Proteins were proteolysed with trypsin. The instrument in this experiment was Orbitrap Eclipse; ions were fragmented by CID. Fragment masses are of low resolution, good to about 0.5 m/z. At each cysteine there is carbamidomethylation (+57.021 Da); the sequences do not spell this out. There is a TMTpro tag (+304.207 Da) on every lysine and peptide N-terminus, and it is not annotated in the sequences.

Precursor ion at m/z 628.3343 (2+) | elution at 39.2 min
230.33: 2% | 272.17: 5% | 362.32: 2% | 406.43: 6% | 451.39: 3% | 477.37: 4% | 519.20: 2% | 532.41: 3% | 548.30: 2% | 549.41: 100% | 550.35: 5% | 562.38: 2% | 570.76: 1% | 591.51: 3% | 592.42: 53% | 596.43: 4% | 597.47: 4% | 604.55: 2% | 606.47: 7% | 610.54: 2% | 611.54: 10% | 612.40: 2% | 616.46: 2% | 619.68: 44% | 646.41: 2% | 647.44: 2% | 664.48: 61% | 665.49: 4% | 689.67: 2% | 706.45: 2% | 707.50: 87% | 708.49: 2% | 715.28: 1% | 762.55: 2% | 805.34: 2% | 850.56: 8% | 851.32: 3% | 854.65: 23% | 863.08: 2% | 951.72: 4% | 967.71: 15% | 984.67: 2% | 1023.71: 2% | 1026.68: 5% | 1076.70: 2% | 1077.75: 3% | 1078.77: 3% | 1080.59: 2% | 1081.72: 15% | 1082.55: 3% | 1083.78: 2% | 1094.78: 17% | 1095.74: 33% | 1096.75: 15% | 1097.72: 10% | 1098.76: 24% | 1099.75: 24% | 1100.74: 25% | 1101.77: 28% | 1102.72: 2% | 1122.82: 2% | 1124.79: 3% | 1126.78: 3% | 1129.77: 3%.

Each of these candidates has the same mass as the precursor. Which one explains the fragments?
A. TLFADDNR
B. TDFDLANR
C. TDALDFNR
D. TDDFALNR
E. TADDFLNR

E, sequence TADDFLNR.

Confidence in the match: firm
Identified fragments: 406.43 is b1; 477.37 is b2; 532.41 is y4-NH3; 549.41 is y4; 550.35 is y4 isotope; 592.42 is b3; 619.68 is p-H2O++; 646.41 is y5-H2O; 647.44 is y5-NH3; 664.48 is y5; 665.49 is y5 isotope; 707.50 is b4; 708.49 is b4 isotope; 850.56 is y7; 854.65 is b5; 967.71 is b6; 1081.72 is b7; 1082.55 is b7 isotope